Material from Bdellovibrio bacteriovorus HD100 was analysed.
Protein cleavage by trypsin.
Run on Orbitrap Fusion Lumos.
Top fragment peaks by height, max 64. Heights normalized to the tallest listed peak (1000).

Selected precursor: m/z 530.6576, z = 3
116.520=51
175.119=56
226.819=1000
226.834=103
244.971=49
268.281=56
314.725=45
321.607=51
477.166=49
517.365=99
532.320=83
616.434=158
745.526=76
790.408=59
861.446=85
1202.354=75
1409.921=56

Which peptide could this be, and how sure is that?
[TMTpro]-VLVLAEEPIFR
How sure: 99%

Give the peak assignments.
175.119 y1 | 517.365 b2 | 532.320 y4 | 616.434 b3 | 790.408 y6 | 861.446 y7

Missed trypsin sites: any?
None were missed.

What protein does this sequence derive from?
Putative methyltransferase (Bd0926, Q6MPD1), residues 72 to 82.

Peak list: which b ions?
b2 and b3.

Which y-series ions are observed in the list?
y1, y4, y6 and y7.